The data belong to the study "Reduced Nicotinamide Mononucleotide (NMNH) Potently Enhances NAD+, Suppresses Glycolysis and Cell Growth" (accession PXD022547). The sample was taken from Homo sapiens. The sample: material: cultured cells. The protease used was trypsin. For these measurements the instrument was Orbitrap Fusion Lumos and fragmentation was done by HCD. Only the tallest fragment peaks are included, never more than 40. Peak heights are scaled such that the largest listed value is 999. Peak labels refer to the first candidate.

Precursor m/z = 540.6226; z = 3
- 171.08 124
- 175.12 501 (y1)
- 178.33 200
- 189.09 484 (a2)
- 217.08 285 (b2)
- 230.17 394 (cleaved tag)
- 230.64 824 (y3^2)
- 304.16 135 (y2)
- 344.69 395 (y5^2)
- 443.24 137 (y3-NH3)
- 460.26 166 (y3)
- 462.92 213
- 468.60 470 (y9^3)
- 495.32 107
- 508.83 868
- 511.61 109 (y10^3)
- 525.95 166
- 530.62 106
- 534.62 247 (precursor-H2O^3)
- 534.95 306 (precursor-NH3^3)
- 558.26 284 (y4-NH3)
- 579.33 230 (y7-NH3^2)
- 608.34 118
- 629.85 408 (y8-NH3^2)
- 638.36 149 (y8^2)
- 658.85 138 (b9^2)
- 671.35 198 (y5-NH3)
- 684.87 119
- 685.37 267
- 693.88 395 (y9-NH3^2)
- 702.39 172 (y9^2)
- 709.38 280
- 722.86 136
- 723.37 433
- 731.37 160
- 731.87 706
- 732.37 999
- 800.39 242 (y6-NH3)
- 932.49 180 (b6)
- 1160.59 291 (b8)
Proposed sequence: SEQTK(tmt)EIDRER
Reliability: very high, 99%
PTMs: a TMT 6/10/11-plex tag on K5; Chemical formula: C63[13C]4H115N20[15N]O25; Share of listed intensity explained: 59%; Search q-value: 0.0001; Protein's organism: Homo sapiens